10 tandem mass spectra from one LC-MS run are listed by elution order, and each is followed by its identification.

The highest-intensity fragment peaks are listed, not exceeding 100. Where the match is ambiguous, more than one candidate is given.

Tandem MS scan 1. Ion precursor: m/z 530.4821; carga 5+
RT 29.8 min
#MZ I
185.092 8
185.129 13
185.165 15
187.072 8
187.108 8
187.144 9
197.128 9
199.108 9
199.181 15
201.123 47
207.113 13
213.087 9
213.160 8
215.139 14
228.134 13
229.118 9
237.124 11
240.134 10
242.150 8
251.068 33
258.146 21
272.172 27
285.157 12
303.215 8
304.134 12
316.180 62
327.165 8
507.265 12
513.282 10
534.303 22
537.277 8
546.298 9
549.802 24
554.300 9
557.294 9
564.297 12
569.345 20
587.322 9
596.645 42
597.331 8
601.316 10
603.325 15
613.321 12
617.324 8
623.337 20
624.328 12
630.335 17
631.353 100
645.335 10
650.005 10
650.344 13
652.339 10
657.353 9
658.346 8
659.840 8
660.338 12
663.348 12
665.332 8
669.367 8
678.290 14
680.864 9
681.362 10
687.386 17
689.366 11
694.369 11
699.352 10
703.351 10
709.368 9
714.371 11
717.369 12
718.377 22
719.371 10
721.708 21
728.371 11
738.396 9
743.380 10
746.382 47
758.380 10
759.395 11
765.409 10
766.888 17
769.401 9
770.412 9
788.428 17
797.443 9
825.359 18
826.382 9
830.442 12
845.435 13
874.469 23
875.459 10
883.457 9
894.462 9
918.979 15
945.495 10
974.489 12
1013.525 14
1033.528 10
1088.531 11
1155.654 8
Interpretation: SLGLNPTQAEVHKALNEVDPSGSKR isolated at M+1
Conf.: 95%
Assigned peaks:
mz,ion
303.22,y2
534.30,y5
631.35,y6
316.18,y6^2
746.38,y7
845.44,y8
974.49,y9
1088.53,y10
601.32,y11^2
769.40,y14^2
513.28,y14^3
546.30,y15^3
883.46,y16^2
918.98,y17^2
1033.53,y19^2
689.37,y19^3
721.71,y20^3
201.12,b2
258.15,b3
624.33,b12^2
728.37,y7-18
874.47,y16-18^2
240.13,b3-18
285.16,internal-GLN
327.17,internal-PTQ

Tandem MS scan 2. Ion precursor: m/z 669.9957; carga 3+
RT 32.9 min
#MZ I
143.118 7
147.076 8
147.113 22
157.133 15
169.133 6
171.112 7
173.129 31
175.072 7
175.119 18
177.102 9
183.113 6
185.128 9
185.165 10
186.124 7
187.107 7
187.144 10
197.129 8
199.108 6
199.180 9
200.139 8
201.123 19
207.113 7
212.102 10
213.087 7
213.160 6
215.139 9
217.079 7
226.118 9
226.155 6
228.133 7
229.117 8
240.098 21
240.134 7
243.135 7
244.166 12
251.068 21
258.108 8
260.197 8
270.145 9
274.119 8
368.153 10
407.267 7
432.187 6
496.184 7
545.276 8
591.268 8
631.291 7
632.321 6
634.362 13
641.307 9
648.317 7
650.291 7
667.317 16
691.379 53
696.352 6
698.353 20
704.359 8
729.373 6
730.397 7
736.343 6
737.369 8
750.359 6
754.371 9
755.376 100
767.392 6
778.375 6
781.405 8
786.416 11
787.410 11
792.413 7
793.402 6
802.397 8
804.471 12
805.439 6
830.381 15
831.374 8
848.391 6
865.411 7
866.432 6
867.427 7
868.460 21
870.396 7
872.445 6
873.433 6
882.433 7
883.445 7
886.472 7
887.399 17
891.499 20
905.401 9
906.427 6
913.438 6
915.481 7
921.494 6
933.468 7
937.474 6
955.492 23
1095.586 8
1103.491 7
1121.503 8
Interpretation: EQQNKGYGFSLGGSM[+15.9949]FIK isolated at M+1
Conf.: 99%
Assigned peaks:
mz,ion
147.11,y1
260.20,y2
407.27,y3
698.35,y6
755.38,y7
868.46,y8
955.49,y9
258.11,b2
848.39,b7
691.38,y7-64
737.37,y7-18
891.50,y9-64
937.47,y9-18
1095.59,y11-64
802.40,y15-18^2
866.43,y16-18^2
240.10,b2-18
368.15,b3-18
667.32,b6-18
830.38,b7-18
887.40,b8-18
1121.50,b10-18
228.13,internal-LGG

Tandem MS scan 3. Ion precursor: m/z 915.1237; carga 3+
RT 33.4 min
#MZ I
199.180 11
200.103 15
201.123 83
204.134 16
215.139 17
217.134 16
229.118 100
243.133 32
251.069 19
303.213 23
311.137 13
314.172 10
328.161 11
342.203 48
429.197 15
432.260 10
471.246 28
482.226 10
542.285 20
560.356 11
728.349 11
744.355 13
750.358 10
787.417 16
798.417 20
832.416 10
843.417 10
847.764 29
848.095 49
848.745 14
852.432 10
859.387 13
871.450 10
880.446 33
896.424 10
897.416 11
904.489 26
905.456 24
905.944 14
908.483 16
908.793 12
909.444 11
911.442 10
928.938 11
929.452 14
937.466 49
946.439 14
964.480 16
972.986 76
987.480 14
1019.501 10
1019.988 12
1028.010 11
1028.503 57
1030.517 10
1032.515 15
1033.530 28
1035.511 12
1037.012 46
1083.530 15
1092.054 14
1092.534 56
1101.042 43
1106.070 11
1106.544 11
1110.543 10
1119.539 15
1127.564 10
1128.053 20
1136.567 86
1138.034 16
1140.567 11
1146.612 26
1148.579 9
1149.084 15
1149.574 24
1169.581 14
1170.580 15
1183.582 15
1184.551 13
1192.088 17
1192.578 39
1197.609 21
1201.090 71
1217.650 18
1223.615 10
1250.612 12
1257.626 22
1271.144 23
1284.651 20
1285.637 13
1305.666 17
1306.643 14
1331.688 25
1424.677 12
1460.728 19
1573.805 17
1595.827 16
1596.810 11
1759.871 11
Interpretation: VTPFSFDKSHPTISPIKDYVYDGK isolated at M+2
Conf.: 90%
Protein: EGF-like domain-containing protein (pdam_00004886, A0A3M6TMA0)
Location: 1023-1046
Assigned peaks:
mz,ion
204.13,y2
482.23,y4
744.36,y6
859.39,y7
987.48,y8
1197.61,y10
1284.65,y11
1595.83,y14
798.42,y14^2
1149.08,y20^2
1271.14,y22^2
847.76,y22^3
201.12,b2
1083.53,y9-17
1140.57,y20-17^2
905.46,b8-17
908.79,prec-17^3
848.10,y22^3 M+1

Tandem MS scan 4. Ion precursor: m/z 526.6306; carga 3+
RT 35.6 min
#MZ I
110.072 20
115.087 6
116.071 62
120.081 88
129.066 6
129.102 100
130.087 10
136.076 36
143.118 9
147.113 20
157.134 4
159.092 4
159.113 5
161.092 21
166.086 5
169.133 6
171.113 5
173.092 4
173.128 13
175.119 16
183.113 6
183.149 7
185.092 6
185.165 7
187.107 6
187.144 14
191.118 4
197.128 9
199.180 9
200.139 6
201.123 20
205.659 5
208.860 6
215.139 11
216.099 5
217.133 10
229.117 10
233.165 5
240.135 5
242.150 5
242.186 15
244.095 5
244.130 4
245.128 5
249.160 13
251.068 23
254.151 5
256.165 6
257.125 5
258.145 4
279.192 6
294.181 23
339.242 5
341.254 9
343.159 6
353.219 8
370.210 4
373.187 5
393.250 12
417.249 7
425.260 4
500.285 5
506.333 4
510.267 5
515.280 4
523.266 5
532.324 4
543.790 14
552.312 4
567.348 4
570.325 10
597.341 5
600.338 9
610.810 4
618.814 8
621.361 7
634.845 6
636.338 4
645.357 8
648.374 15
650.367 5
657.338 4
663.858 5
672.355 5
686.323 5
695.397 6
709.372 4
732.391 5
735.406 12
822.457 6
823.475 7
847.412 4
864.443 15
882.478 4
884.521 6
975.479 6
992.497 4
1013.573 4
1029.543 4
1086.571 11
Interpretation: LKVPFQENDIVFK isolated at M+1
Conf.: 99%
Assigned peaks:
mz,ion
147.11,y1
294.18,y2
393.25,y3
197.13,y3^2
506.33,y4
621.36,y5
735.41,y6
864.44,y7
992.50,y8
618.81,y10^2
732.39,y12^2
242.19,b2
341.25,b3
129.10,y1-18
130.09,y1-17
847.41,y7-17
975.48,y8-17
343.16,internal-NDI
373.19,internal-PFQ
120.08,imm F

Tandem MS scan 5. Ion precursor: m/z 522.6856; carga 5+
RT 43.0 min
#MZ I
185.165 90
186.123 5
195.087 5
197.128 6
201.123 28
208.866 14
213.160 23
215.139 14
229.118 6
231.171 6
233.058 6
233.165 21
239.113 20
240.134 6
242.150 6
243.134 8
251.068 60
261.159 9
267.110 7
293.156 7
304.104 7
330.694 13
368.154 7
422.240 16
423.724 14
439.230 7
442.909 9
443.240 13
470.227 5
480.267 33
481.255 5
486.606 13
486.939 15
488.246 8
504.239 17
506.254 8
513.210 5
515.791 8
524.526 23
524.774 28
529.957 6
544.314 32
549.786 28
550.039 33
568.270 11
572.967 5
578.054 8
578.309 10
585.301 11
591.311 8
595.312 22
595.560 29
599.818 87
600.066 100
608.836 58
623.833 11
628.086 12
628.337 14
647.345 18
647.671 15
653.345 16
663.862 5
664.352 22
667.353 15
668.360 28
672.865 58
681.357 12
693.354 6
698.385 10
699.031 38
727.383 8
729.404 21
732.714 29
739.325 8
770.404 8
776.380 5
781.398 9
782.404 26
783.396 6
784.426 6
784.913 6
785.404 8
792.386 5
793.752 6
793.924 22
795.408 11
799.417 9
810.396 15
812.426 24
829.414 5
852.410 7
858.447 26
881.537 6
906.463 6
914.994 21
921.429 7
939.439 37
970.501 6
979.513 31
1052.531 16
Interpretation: VISLTHELEELQEKLGETERVR isolated at M+1
Conf.: 99%
Assigned peaks:
mz,ion
330.69,y5^2
423.72,y7^2
480.27,y8^2
544.31,y9^2
608.84,y10^2
672.87,y11^2
729.40,y12^2
486.61,y12^3
793.92,y13^2
858.45,y14^2
914.99,y15^2
979.51,y16^2
653.35,y16^3
699.03,y17^3
732.71,y18^3
770.40,y19^3
799.42,y20^3
213.16,b2
829.41,y7-17
663.86,y11-18^2
664.35,y11-17^2
970.50,y16-18^2
623.83,b11-18^2
185.17,a2
368.15,internal-THE
439.23,internal-SLTH
486.94,y12^3 M+1

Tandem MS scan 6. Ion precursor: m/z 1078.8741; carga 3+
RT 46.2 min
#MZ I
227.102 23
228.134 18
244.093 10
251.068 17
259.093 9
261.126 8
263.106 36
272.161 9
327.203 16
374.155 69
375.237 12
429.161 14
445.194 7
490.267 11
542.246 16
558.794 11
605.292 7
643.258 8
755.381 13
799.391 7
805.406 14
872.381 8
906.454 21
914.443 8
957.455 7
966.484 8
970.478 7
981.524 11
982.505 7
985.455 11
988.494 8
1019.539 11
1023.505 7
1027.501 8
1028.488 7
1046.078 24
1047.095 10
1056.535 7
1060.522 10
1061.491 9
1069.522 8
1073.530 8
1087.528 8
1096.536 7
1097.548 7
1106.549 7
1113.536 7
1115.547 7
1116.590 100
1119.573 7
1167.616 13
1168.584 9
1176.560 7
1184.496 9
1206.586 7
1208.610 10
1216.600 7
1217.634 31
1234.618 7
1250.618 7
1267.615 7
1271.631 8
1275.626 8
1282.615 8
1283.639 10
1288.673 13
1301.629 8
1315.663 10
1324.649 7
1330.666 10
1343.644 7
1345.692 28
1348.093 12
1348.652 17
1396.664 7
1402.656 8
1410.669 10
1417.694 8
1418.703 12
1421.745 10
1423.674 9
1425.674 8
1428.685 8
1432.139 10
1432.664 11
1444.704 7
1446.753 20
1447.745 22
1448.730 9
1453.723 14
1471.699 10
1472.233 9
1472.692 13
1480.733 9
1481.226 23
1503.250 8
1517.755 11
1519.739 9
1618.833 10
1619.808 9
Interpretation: GITPSEDSIGDALKSAATATGATPLTSLDDLSR isolated at M+3
Conf.: 99%
Protein: Large proline-rich protein BAG6 (PMEA_00010947, A0AAU9VM23)
Location: 1100-1132
Assigned peaks:
mz,ion
375.24,y3
490.27,y4
605.29,y5
805.41,y7
906.45,y8
1019.54,y9
1116.59,y10
558.79,y10^2
1217.63,y11
1288.67,y12
1345.69,y13
1446.75,y14
1517.76,y15
1618.83,y16
1480.73,y30^2
272.16,b3
957.46,b10
1271.63,y12-17
1315.66,y27-17^2
1423.67,y29-17^2
1472.23,y30-17^2
1453.72,b15-18
244.09,internal-GDA
429.16,internal-PSED
445.19,internal-EDSI
1447.75,y14 M+1
1481.23,y30^2 M+1

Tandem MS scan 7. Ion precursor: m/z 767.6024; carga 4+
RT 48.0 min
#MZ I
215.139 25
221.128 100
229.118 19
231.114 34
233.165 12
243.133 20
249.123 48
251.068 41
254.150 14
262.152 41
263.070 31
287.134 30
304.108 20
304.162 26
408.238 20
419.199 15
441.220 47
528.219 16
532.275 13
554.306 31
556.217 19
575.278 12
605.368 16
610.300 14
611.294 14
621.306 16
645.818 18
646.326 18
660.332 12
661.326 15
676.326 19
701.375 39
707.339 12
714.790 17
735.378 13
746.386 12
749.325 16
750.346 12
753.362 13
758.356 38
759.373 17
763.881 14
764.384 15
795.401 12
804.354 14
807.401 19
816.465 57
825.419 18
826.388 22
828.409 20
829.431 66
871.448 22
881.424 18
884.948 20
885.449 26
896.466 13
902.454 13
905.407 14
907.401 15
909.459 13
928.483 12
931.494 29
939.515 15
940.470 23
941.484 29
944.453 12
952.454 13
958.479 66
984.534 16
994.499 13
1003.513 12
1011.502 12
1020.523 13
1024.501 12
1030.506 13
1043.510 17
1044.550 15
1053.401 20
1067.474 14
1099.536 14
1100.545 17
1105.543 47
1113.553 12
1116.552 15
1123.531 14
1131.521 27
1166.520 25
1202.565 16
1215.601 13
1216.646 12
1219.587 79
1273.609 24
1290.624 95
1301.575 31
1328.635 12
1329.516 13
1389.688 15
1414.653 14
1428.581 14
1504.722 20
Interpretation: FTVDCTHPVEDGIM[+15.9949]DVANFEQFLHER isolated at M+2
Conf.: 90%
Protein: Large ribosomal subunit protein eL22 (pdam_00024707, A0A3M6UBZ1)
Location: 16-41
Assigned peaks:
mz,ion
304.16,y2
441.22,y3
554.31,y4
701.38,y5
829.43,y6
958.48,y7
1105.54,y8
1219.59,y9
610.30,y9^2
1290.62,y10
645.82,y10^2
1389.69,y11
1504.72,y12
826.39,y13^2
1131.52,y19^2
249.12,b2
287.13,y2-17
940.47,y7-18
1202.57,y9-17
1273.61,y10-17
1099.54,y19-64^2
231.11,b2-18
221.13,a2
646.33,y10^2 M+1

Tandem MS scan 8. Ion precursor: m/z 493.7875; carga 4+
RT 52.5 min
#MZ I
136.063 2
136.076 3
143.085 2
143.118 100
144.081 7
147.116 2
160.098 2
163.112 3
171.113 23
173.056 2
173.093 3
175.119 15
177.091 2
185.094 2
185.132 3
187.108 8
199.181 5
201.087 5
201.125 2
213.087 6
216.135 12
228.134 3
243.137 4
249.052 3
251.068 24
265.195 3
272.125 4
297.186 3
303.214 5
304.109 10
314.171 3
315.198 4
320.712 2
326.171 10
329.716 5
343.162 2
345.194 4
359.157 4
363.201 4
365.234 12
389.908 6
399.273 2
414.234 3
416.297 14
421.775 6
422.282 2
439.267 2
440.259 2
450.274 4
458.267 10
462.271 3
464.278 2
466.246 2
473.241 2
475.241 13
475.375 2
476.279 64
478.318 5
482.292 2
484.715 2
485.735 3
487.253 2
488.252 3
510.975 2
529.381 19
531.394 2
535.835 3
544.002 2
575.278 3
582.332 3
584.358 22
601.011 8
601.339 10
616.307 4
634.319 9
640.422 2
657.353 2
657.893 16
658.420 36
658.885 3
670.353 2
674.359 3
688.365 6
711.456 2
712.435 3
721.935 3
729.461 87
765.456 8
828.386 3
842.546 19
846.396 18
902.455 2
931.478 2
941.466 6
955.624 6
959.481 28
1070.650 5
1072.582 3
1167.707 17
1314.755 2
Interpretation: GLGDVSKFPDLIAELLKR isolated at M+1
Conf.: 99%
Assigned peaks:
mz,ion
175.12,y1
303.21,y2
416.30,y3
529.38,y4
265.20,y4^2
658.42,y5
329.72,y5^2
729.46,y6
365.23,y6^2
842.55,y7
421.78,y7^2
955.62,y8
478.32,y8^2
1070.65,y9
535.84,y9^2
1167.71,y10
584.36,y10^2
389.91,y10^3
657.89,y11^2
721.94,y12^2
765.46,y13^2
601.01,y16^3
171.11,b2
228.13,b3
343.16,b4
657.35,b7
399.27,y3-17
320.71,y5-18^2
711.46,y6-18
712.44,y6-17
143.12,a2
173.06,internal-GD
173.09,internal-AE-28
185.09,internal-PD-28
187.11,internal-VS
201.09,internal-AE
213.09,internal-PD
216.14,internal-SK
272.13,internal-GDV
314.17,internal-IAE
326.17,internal-PDL
345.19,internal-SKF-18
359.16,internal-GDVS
363.20,internal-SKF
462.27,internal-VSKF
473.24,internal-FPDL
488.25,internal-KFPD

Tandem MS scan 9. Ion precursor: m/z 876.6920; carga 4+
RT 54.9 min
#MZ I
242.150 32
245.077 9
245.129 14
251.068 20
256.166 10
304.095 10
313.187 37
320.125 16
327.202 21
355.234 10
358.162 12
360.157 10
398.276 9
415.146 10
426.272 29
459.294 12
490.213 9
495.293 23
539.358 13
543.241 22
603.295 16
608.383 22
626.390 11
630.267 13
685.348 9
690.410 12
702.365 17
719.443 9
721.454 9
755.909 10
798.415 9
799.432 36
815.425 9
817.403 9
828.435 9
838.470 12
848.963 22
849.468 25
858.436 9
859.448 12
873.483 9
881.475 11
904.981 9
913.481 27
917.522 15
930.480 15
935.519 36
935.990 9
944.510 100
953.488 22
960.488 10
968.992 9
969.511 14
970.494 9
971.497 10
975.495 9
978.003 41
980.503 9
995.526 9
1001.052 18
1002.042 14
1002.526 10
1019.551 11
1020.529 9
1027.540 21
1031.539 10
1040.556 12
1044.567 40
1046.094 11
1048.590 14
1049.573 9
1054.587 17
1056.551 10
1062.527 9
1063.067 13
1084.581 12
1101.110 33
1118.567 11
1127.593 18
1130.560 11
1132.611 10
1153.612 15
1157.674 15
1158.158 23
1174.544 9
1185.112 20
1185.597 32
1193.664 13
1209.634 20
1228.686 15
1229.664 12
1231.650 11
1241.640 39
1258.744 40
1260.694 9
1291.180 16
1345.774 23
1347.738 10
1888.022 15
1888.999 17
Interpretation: GFDPFMNLVLDEAVEEVSAQEKHNIGM[+15.9949]VVIR isolated at M+1
Conf.: 95%
Protein: Small nuclear ribonucleoprotein G (pdam_00012487, A0A3M6TKN2)
Location: 33-63
Assigned peaks:
mz,ion
690.41,y6
917.52,y8
1054.59,y9
755.91,y13^2
799.43,y14^2
848.96,y15^2
913.48,y16^2
978.00,y17^2
1027.54,y18^2
685.35,y18^3
1063.07,y19^2
1127.59,y20^2
1185.11,y21^2
1241.64,y22^2
1291.18,y23^2
980.50,y26^3
320.13,b3
904.98,y16-17^2
968.99,y17-18^2
1118.57,y20-18^2
1209.63,y22-64^2
327.20,internal-NLV
358.16,internal-LDE
360.16,internal-FDP
490.21,internal-PFMN
603.30,internal-PFMNL
702.37,internal-PFMNLV
849.47,y15^2 M+1

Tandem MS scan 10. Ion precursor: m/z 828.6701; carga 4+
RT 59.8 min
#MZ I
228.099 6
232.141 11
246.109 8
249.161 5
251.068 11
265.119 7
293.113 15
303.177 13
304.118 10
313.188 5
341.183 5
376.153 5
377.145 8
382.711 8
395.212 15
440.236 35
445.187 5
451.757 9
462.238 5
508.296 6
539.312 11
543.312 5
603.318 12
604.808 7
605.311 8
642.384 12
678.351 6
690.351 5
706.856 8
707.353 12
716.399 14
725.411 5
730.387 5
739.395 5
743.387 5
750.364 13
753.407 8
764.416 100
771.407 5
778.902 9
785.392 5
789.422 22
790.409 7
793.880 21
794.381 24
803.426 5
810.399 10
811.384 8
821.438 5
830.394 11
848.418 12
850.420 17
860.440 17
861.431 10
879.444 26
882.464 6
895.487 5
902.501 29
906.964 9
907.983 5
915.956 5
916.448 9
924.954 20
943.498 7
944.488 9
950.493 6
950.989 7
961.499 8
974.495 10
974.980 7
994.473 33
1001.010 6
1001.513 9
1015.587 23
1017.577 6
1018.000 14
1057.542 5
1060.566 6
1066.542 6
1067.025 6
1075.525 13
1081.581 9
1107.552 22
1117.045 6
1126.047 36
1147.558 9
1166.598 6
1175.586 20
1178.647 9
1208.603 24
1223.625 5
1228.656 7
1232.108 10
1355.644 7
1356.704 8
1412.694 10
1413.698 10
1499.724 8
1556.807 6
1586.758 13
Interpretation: SGTIFDNILVTDSVEYAEQFAKETFEKTK isolated at M+1
Conf.: 99%
Assigned peaks:
mz,ion
753.41,y6
882.46,y7
1081.58,y9
1228.66,y10
1356.70,y11
743.39,y12^2
1556.81,y13
778.90,y13^2
860.44,y14^2
924.95,y15^2
974.50,y16^2
1018.00,y17^2
1075.53,y18^2
1126.05,y19^2
1175.59,y20^2
1232.11,y21^2
246.11,b3
848.42,b8
961.50,b9
1060.57,b10
915.96,y15-18^2
916.45,y15-17^2
1067.03,y18-17^2
1117.05,y19-18^2
1223.63,y21-17^2
228.10,b3-18
341.18,b4-18
830.39,b8-18
943.50,b9-18
944.49,b9-17
377.15,internal-FDN

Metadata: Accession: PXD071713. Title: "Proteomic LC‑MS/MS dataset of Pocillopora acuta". The specimen is from Pocillopora acuta. The proteins were cleaved with trypsin. Instrument = Q Exactive HF; fragmentation = HCD.